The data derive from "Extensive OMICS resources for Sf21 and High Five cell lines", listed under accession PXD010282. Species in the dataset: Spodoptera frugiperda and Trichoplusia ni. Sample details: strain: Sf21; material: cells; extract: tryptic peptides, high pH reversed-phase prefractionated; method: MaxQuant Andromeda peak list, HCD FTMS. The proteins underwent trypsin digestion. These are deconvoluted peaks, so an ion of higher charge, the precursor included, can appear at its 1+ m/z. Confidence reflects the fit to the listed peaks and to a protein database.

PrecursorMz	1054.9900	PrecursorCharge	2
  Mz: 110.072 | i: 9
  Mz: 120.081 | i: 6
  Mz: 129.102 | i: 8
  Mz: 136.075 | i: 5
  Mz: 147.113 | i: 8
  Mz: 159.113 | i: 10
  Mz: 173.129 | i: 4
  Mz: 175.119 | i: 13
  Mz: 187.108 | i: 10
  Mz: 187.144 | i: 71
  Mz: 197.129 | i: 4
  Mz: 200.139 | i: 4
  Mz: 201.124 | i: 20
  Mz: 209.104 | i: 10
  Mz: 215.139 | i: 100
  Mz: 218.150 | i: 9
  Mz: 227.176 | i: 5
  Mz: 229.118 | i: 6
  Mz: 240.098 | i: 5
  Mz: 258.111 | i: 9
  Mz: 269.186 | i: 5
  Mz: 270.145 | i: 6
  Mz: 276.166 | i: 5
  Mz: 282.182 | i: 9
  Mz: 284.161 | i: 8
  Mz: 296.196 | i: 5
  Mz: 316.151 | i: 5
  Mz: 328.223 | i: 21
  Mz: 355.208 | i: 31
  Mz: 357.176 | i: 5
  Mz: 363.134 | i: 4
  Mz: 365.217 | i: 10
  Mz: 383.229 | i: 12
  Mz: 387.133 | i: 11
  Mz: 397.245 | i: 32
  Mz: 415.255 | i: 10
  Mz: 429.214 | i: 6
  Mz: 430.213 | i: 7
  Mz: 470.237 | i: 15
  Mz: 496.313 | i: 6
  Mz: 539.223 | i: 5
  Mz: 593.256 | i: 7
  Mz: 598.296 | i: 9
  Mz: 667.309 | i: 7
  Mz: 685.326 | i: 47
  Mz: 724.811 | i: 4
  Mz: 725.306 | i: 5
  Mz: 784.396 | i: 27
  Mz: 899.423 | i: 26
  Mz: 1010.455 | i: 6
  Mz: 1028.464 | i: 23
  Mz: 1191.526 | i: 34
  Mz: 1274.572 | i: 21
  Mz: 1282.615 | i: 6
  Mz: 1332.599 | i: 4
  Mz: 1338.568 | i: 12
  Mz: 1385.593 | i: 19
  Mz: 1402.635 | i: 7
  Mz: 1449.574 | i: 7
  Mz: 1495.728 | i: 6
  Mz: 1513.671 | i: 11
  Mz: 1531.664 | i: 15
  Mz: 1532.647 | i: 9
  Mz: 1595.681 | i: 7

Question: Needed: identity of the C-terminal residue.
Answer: Lysine (K)

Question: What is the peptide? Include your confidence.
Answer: TLLSVEQM[+15.9949]YEDVSQDHAK
Estimated probability: 0.99

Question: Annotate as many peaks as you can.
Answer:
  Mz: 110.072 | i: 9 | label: Imm-H
  Mz: 120.081 | i: 6 | label: unknown
  Mz: 129.102 | i: 8 | label: y(1)-H2O
  Mz: 136.075 | i: 5 | label: Imm-Y
  Mz: 147.113 | i: 8 | label: y(1)
  Mz: 159.113 | i: 10 | label: SV-CO internal
  Mz: 173.129 | i: 4 | label: unknown
  Mz: 175.119 | i: 13 | label: unknown
  Mz: 187.108 | i: 10 | label: SV internal
  Mz: 187.144 | i: 71 | label: a(2)
  Mz: 197.129 | i: 4 | label: b(2)-H2O
  Mz: 200.139 | i: 4 | label: y(2)-H2O
  Mz: 201.124 | i: 20 | label: y(2)-NH3
  Mz: 209.104 | i: 10 | label: HA internal
  Mz: 215.139 | i: 100 | label: b(2)
  Mz: 218.150 | i: 9 | label: y(2)
  Mz: 227.176 | i: 5 | label: LL internal
  Mz: 229.118 | i: 6 | label: VE internal
  Mz: 240.098 | i: 5 | label: EQ-H2O internal
  Mz: 258.111 | i: 9 | label: EQ internal
  Mz: 269.186 | i: 5 | label: unknown
  Mz: 270.145 | i: 6 | label: unknown
  Mz: 276.166 | i: 5 | label: unknown
  Mz: 282.182 | i: 9 | label: unknown
  Mz: 284.161 | i: 8 | label: unknown
  Mz: 296.196 | i: 5 | label: unknown
  Mz: 316.151 | i: 5 | label: SVE internal
  Mz: 328.223 | i: 21 | label: b(3)
  Mz: 355.208 | i: 31 | label: y(3)
  Mz: 357.176 | i: 5 | label: VEQ internal
  Mz: 363.134 | i: 4 | label: unknown
  Mz: 365.217 | i: 10 | label: unknown
  Mz: 383.229 | i: 12 | label: unknown
  Mz: 387.133 | i: 11 | label: unknown
  Mz: 397.245 | i: 32 | label: b(4)-H2O
  Mz: 415.255 | i: 10 | label: b(4)
  Mz: 429.214 | i: 6 | label: unknown
  Mz: 430.213 | i: 7 | label: unknown
  Mz: 470.237 | i: 15 | label: y(4)
  Mz: 496.313 | i: 6 | label: b(5)-H2O
  Mz: 539.223 | i: 5 | label: unknown
  Mz: 593.256 | i: 7 | label: unknown
  Mz: 598.296 | i: 9 | label: y(5)
  Mz: 667.309 | i: 7 | label: y(6)-H2O
  Mz: 685.326 | i: 47 | label: y(6)
  Mz: 724.811 | i: 4 | label: y(12)-H2O^2
  Mz: 725.306 | i: 5 | label: y(12)-NH3^2
  Mz: 784.396 | i: 27 | label: y(7)
  Mz: 899.423 | i: 26 | label: y(8)
  Mz: 1010.455 | i: 6 | label: y(9)-H2O
  Mz: 1028.464 | i: 23 | label: y(9)
  Mz: 1191.526 | i: 34 | label: y(10)
  Mz: 1274.572 | i: 21 | label: y(11)-CH4SO
  Mz: 1282.615 | i: 6 | label: unknown
  Mz: 1332.599 | i: 4 | label: unknown
  Mz: 1338.568 | i: 12 | label: y(11)
  Mz: 1385.593 | i: 19 | label: unknown
  Mz: 1402.635 | i: 7 | label: y(12)-CH4SO
  Mz: 1449.574 | i: 7 | label: unknown
  Mz: 1495.728 | i: 6 | label: unknown
  Mz: 1513.671 | i: 11 | label: unknown
  Mz: 1531.664 | i: 15 | label: y(13)-CH4SO
  Mz: 1532.647 | i: 9 | label: y(13)-CH4SO iso1
  Mz: 1595.681 | i: 7 | label: y(13)